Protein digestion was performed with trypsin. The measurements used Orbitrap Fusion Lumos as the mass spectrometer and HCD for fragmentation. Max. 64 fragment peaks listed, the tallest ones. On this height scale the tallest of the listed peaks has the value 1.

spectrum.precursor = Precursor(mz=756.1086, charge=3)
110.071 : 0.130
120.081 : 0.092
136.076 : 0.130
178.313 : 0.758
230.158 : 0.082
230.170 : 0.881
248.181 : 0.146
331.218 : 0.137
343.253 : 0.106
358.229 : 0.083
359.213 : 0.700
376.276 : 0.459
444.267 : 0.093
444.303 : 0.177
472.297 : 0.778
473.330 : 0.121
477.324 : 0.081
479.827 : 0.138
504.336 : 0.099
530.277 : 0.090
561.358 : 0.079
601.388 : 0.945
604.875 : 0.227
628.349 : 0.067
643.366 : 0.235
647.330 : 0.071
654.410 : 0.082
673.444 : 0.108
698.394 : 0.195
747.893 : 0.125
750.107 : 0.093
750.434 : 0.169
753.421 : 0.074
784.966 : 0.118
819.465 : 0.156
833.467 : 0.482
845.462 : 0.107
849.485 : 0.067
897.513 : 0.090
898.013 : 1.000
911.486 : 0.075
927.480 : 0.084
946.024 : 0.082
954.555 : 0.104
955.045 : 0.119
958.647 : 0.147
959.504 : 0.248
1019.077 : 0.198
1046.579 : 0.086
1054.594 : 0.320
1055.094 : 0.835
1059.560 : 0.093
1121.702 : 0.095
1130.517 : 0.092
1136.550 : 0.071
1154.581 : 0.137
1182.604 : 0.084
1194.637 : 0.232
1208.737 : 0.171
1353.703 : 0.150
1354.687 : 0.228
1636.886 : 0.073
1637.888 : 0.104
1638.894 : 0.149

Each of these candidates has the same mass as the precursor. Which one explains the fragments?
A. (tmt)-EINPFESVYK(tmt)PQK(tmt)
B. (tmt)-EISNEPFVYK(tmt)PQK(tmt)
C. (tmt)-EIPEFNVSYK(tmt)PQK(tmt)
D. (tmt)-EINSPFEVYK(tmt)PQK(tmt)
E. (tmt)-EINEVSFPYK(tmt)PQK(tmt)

It is C, (tmt)-EIPEFNVSYK(tmt)PQK(tmt). The matched b and y ions number 15 for A, 13 for B, 21 for C, 13 for D and 13 for E.

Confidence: 0.99
Peak identities:
mz,ion
376.276,y1+
504.336,y2+
601.388,y3+
958.647,y4+
479.827,y4++
1121.702,y5+
561.358,y5++
1208.737,y6+
604.875,y6++
654.410,y7++
784.966,y9++
849.485,y10++
898.013,y11++
954.555,y12++
359.213,b1+
472.297,b2+
698.394,b4+
845.462,b5+
959.504,b6+
833.467,b10++
946.024,b12++
331.218,a1+
444.303,a2+
750.107,prec-H2O+++
750.434,prec-NH3+++
120.081,imm. F
136.076,imm. Y
230.170,intact tag